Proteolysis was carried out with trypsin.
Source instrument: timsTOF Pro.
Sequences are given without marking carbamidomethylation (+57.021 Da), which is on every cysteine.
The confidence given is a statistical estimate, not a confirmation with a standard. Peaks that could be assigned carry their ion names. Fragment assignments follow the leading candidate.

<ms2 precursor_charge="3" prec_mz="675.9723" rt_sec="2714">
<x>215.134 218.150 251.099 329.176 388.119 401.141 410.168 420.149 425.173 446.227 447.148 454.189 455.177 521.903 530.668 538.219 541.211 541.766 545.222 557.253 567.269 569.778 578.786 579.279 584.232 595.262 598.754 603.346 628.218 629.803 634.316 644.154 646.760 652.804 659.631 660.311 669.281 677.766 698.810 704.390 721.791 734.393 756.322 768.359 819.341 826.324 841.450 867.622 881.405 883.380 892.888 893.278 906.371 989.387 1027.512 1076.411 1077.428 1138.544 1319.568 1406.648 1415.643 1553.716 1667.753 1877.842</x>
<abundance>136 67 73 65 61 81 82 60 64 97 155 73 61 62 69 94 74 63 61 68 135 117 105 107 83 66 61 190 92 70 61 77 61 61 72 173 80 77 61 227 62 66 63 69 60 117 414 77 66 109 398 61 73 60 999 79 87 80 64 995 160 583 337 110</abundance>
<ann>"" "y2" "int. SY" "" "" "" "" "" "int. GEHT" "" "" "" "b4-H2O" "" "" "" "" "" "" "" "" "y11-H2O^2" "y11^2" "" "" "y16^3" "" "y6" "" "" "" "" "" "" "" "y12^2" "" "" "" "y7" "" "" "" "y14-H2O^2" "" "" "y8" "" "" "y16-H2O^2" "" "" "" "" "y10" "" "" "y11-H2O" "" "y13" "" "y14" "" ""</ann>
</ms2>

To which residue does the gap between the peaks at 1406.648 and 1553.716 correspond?
The step is 147.068; phenylalanine (F) has residue mass 147.068 and matches it.

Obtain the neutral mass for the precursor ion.
2024.895 Da, where the mass equals 3 times (m/z − 1.00728).

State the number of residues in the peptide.
The peptide is 18 residues long.

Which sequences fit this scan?
ELDDFSYEGEHTGTNIAK, secure